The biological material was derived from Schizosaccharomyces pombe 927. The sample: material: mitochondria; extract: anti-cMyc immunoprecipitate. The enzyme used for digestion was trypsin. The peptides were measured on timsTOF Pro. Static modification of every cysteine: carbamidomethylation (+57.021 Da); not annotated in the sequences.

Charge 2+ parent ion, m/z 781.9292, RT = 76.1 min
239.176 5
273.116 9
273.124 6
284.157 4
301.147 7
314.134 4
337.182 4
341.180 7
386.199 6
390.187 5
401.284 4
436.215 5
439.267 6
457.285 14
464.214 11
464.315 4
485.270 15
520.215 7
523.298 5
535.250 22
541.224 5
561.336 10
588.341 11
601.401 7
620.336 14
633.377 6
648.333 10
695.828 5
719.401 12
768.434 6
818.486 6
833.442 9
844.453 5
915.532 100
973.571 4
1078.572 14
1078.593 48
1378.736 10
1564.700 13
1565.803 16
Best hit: AISGGVYPVSAVLSSR (good, 90%)
Mods: none; Calculated mass: 1561.8464 Da; Intensity explained: 51%; Bond coverage: 7 of 15; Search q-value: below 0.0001; Measured neutral mass: 1561.844 Da
Peak labels: 561.34 is y5, 719.40 is y7 +SA, 818.49 is y8 +V, 915.53 is y9 +P, 1078.59 is y10 +Y, 1378.74 is y14, 386.20 is b5, 485.27 is b6 +V, 648.33 is b7 +Y, 844.45 is b9 +PV, 620.34 is a7